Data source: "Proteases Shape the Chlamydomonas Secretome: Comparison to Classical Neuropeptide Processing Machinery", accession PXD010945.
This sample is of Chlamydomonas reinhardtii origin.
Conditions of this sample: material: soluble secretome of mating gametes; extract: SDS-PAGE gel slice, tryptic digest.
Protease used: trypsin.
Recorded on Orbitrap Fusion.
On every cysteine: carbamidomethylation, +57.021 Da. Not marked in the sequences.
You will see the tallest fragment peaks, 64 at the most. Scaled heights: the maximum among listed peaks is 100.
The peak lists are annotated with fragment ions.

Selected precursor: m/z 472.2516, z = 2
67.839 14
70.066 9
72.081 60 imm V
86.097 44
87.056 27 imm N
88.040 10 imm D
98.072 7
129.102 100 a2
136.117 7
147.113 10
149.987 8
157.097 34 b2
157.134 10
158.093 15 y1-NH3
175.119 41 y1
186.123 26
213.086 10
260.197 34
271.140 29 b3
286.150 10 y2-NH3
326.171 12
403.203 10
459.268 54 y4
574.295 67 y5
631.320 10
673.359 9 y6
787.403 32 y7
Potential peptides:
1) GVNVDGVQR (99%)
Mods: none; Theoretical neutral mass: 942.4883 Da; Error: +0.4 ppm; Matched intensity: 70%; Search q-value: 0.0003; Protein: Carbohydrate kinase PfkB domain-containing protein (CHLRE_13g561850v5, A0A2K3CZ34); Position in protein: 126-134; Neutral mass: 942.489 Da; Residues the ladder does not order: G1-V2, G6-Q8